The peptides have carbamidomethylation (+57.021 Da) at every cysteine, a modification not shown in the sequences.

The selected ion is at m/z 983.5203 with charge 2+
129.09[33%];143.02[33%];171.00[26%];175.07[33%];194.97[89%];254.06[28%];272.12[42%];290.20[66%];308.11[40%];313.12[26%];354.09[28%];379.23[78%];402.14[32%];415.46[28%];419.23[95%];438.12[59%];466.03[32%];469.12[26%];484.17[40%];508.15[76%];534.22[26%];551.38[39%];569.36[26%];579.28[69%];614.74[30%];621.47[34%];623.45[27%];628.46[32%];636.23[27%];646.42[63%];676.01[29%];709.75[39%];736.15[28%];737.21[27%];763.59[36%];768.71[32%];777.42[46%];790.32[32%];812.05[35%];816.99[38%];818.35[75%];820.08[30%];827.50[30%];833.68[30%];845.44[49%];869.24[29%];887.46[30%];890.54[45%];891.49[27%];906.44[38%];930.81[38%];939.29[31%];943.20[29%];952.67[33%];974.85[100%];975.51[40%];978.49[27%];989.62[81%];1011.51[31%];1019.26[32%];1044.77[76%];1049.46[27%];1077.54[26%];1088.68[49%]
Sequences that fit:
* HGIAEAGNQVVLMAGVPFR | 0.99
Mods: none
Share of listed intensity explained: 37%
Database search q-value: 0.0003
Assigned peaks:
y1 175.07
y3 419.23
y6 646.42
y7 777.42
y8 890.54
y9 989.62
y10 1088.68
b2 194.97
b3 308.11
b4 379.23
b5 508.15
b6 579.28
b7 636.23
b3-H2O 290.20
prec-H2O(2+) 974.85
y8 M+1 891.49

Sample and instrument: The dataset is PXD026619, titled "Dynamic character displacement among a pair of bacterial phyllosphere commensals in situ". The study covers Rhizobium sp. Leaf68 and Sphingomonas sp. Leaf257. Proteins were subjected to digestion with trypsin. These are HCD spectra acquired on Orbitrap Fusion. Fragments were measured at unit resolution, so match them within 0.5 m/z.